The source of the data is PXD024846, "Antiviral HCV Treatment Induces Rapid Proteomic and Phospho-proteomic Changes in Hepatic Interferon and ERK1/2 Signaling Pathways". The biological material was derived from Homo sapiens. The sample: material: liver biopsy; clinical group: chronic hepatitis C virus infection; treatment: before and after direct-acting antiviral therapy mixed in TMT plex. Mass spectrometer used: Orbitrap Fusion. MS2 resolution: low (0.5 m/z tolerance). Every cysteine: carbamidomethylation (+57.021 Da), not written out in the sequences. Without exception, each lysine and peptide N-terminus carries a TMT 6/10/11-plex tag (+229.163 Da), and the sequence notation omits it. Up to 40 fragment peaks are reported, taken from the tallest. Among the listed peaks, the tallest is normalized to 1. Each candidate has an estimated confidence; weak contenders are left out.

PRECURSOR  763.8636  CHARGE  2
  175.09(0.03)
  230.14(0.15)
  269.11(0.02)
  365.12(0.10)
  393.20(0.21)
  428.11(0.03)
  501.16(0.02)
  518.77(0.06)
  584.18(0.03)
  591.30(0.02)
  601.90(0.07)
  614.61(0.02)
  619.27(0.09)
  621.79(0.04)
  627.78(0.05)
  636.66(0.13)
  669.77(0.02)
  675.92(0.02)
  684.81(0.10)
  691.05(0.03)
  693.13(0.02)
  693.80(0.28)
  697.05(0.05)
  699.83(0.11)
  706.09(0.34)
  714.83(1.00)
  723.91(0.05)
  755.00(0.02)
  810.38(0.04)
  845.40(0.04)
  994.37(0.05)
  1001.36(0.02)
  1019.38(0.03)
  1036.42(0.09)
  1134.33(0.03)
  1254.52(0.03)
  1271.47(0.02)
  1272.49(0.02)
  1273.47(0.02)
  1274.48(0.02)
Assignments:
y1: 175.09
a1: 365.12
b1: 393.20
y4-H3PO4: 428.11
y9-H3PO4++: 518.77
y5-H3PO4: 584.18
a3: 591.30
b3: 619.27
b9-H3PO4++: 627.78
precursor-H3PO4++: 714.83
precursor-H2O++: 755.00
y7-H3PO4: 810.38
b5: 845.40
b6: 1001.36
y8-H2O: 1019.38
y9-H3PO4: 1036.42
y9: 1134.33
b9-H3PO4: 1254.52
Top candidate: YPEPERPSS[+79.9663]R
Estimated confidence: 0.65
Could also be: YPEPERPS[+79.9663]SR, 0.35
Same sequence; the site is what is uncertain.
Protein match: Protein transport protein Sec16A (SEC16A, O15027)
Organism: Homo sapiens